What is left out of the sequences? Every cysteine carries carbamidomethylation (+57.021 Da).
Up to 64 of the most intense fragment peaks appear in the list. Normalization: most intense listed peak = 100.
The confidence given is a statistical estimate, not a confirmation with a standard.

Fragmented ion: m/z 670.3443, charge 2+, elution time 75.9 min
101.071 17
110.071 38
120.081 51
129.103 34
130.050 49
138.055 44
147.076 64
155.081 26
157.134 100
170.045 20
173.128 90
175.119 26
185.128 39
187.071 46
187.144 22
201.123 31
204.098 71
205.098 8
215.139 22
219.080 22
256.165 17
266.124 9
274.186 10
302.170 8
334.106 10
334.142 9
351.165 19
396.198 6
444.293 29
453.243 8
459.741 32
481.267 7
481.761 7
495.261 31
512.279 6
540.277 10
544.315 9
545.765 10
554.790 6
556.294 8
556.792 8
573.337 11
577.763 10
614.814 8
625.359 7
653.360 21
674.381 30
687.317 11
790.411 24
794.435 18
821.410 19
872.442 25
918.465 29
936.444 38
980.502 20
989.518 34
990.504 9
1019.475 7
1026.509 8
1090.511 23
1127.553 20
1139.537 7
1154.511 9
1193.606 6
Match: SLTTHLHQAFGQ
Conf.: very high
Modified residues: none; Chemical formula: C59H90N18O18; Precursor mass error: +4.5 ppm; Bond coverage: 9 of 11; Neutral mass: 1338.674 Da
Identified fragments: y1 = 147.076; y2 = 204.098; y3 = 351.165; y6 = 687.317; y10 = 1139.537; b2 = 201.123; b3 = 302.170; b5 = 540.277; b6 = 653.360; b7 = 790.411; b8 = 918.465; b8^2 = 459.741; b9 = 989.518; b9^2 = 495.261; b11 = 1193.606; y1-17 = 130.050; y2-17 = 187.071; y3-17 = 334.142; a2 = 173.128; a5 = 512.279; internal LT-28 = 187.144; internal FG = 205.098; internal LT = 215.139; internal HQ = 266.124; internal LTTH = 453.243; Imm-Q = 101.071; Imm-H = 110.071; Imm-F = 120.081

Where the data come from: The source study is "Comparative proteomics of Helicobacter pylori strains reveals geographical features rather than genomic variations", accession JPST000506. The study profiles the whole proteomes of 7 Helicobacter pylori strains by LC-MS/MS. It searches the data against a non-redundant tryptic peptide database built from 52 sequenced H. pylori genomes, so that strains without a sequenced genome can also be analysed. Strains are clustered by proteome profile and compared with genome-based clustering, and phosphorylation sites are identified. Sample conditions: organism: Helicobacter pylori. Digested with trypsin.